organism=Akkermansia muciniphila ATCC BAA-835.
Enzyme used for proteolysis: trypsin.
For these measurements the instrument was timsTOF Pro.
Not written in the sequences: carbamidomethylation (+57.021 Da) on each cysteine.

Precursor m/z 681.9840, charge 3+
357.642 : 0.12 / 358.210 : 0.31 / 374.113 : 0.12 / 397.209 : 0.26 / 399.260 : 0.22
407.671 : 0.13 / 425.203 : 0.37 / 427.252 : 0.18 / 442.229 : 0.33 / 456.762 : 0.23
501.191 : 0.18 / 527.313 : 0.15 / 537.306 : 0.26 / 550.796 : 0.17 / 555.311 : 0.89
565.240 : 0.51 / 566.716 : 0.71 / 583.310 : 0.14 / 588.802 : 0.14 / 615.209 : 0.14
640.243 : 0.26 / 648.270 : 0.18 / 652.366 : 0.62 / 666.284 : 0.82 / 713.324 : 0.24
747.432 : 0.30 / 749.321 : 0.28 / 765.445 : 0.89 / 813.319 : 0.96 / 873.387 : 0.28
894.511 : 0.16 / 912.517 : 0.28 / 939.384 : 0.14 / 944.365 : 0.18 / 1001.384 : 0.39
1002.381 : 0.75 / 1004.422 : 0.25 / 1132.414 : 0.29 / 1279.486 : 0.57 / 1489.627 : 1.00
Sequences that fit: {"QAELLPIFMGMM[Oxidation]TDM[Oxidation]QR": "almost certain"}
Modified residues: oxidation on M12 and oxidation on M15 | Theoretical neutral mass: 2042.9298 Da | Bond coverage: 10 of 16 | Protein: Mucin-associated surface protein (MASP) (Amuc_0866, B2UQG4) | Protein's organism: Akkermansia muciniphila | Precursor neutral mass: 2042.930 Da | Order not shown by the fragments: Q1-L4, D14-R17
Ion assignments: 358.210: int(PIF), 425.203: b4-NH3, 427.252: int(AELL), 442.229: b4, 501.191: y8++, 527.313: a5, 537.306: b5-H2O, 555.311: b5, 565.240: y4, 566.716: y9++, 640.243: y10++, 648.270: y5-H2O, 652.366: b6, 666.284: y5, 747.432: b7-H2O, 749.321: y6-CH4SO, 765.445: b7, 813.319: y6, 894.511: b8-H2O, 912.517: b8, 944.365: y7, 1001.384: y8, 1132.414: y9, 1279.486: y10, 1489.627: y12